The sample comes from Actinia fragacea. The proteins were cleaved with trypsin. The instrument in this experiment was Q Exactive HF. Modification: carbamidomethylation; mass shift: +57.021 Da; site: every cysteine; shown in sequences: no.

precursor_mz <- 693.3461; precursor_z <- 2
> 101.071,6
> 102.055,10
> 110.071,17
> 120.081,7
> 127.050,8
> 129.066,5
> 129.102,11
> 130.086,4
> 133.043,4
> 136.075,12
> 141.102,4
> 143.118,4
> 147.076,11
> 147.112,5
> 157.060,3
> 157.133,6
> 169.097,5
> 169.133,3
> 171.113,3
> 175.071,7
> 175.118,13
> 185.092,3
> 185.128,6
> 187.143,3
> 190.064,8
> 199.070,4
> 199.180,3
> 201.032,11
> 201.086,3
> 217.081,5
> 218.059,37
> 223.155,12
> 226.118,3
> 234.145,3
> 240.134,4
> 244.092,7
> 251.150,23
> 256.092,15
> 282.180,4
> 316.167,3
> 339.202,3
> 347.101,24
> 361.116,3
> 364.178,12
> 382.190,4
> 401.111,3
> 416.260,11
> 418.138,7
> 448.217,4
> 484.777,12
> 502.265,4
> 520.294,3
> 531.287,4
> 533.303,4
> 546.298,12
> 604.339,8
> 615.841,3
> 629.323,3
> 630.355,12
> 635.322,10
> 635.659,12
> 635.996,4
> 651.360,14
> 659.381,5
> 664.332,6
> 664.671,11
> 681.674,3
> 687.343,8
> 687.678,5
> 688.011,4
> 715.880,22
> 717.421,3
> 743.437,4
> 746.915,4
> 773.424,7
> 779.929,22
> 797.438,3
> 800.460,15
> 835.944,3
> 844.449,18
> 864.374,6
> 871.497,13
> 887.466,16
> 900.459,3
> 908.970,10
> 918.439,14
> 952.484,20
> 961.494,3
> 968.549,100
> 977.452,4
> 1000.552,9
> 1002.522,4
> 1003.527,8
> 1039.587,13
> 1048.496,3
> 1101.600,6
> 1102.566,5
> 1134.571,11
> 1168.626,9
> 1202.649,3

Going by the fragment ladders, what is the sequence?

Precursor m/z 693.3461 at 2+ works out to 1384.678 Da neutral mass.

With water plus a proton (19.018) as the starting point, the y ladder from the C-terminus reads:
y1 175.118: +156.100 = R
y3 416.260: +241.142 = a gap (could be L/I + Q, in either order)
y4 531.287: +115.027 = D
y5 630.355: +99.068 = V
y6 743.437: +113.082 = L/I
y7 800.460: +57.023 = G
y8 871.497: +71.037 = A
y9 968.549: +97.052 = P
y10 1039.587: +71.038 = A
y11 1168.626: +129.039 = E
MH+ minus the last y ion: 217.06 = a gap (could be C(+57.02) + G, in either order)

b ladder as read from the N-terminus, with a proton (1.007) as the base:
b2 218.059: +217.052 = a gap (could be C(+57.02) + G, in either order)
b3 347.101: +129.042 = E
b4 418.138: +71.037 = A

From these steps alone: {217.052}EAPAGLVD{241.142}R. Mass does not tell L from I, so L stands for either.

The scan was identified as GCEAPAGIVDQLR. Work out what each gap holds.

GC(cam) weighs 217.052, for the gap of 217.052.
QL weighs 241.143, for the gap of 241.142.
Total: 1384.677 Da calculated, 1384.678 Da from the precursor.

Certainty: 99%
Fragment annotation: 101.071 Imm-Q, 102.055 Imm-E, 133.043 Imm-C(cam), 175.118 y1, 190.064 a2, 218.059 b2, 226.118 internal PAG, 240.134 internal APA, 339.202 internal PAGI, 347.101 b3, 361.116 internal CEA, 416.260 y3, 418.138 b4, 484.777 y9²⁺, 520.294 y10²⁺, 531.287 y4, 630.355 y5, 743.437 y6, 800.460 y7, 871.497 y8, 968.549 y9, 1039.587 y10, 1168.626 y11